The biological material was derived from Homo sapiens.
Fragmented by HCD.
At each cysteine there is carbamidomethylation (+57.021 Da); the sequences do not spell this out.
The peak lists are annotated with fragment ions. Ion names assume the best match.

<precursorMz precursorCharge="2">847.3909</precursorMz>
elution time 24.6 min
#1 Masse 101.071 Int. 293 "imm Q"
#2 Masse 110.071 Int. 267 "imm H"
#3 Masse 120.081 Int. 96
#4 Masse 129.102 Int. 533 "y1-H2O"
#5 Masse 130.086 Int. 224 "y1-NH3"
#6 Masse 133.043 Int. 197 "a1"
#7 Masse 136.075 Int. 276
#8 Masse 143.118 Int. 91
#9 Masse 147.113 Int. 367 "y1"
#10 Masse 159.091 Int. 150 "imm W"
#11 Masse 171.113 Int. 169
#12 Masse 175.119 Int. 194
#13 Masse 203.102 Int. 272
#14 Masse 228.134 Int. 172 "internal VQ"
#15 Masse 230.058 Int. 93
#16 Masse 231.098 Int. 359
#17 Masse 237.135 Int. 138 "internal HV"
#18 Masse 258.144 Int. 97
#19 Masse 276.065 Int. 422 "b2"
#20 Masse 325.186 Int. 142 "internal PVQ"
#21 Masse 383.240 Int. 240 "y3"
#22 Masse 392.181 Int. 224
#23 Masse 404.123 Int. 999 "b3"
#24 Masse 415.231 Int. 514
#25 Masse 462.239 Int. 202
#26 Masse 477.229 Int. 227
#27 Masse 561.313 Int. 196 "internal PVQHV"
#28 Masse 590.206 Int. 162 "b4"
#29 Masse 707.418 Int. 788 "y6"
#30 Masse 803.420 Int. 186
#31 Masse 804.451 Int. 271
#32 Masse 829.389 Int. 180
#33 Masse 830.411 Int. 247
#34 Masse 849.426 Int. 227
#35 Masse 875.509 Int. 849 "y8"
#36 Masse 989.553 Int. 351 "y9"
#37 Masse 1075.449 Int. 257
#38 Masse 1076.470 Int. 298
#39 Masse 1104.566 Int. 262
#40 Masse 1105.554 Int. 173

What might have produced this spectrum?
CDQWDNPAPVQHVK, probability 0.99

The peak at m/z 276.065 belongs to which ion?
Assignment for m/z 276.065: b2, i.e. the first 2 residues (CD), charge 1+.

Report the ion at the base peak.
m/z 404.123 represents b3, namely the first 3 residues (CDQ), charge 1+.

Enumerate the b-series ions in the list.
b2, b3 and b4.